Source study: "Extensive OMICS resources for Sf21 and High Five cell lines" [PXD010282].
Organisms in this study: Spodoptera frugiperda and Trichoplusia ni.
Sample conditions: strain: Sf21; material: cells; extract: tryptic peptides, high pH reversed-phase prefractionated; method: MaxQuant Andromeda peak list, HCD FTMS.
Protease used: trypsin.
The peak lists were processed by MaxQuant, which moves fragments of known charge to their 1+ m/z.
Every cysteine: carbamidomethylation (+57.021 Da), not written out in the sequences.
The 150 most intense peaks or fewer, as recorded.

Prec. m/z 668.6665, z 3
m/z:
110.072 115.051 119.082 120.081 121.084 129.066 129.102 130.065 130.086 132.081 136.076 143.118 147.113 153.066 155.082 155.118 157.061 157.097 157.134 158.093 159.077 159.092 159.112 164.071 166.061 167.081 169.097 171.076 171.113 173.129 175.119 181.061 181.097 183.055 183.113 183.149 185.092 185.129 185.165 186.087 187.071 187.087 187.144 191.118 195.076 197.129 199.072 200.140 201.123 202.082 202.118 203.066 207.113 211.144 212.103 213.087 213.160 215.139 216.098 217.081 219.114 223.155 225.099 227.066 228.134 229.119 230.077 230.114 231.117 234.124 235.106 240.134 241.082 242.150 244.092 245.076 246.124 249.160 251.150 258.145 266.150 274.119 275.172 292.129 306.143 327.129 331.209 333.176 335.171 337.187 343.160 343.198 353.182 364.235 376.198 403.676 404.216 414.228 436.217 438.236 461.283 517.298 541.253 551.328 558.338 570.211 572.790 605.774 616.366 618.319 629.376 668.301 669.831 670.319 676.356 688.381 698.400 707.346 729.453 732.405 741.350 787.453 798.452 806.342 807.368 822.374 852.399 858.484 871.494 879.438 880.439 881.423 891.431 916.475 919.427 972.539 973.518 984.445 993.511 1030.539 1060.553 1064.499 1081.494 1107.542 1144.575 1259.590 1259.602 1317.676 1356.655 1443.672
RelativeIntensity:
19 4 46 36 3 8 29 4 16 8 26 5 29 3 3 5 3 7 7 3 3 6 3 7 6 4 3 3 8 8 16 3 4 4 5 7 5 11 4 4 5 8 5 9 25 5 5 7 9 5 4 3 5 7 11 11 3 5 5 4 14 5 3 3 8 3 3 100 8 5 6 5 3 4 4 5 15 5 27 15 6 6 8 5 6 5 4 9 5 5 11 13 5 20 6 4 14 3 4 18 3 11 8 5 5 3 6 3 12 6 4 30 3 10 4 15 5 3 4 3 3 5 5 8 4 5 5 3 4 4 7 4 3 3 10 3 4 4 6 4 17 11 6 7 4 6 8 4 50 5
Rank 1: TQIAFSPN(deam)NNEVHIYQK
P(correct): 80%
Other candidates: TQIAFSPNN(deam)NEVHIYQK (10%); TQIAFSPNNN(deam)EVHIYQK (5%)
Observed mass: 2002.978 Da
Interpreted peaks (first sequence): 110.072 immonium H, 120.081 immonium F, 121.084 immonium F isotope, 129.102 y1-H2O, 130.086 y1-NH3, 136.076 immonium Y, 147.113 y1, 202.118 a2, 212.103 b2-H2O, 213.087 b2-NH3, 230.114 b2, 231.117 b2 isotope, 258.145 y2-NH3, 275.172 y2, 306.143 internal AFS, 327.129 internal PN(deam)N, 343.160 internal NEV, 343.198 b3, 438.236 y3, 572.790 y9^2, 670.319 y11-NH3^2, 688.381 y5, 787.453 y6, 1030.539 y8, 1144.575 y9, 1259.602 y10, 1356.655 y11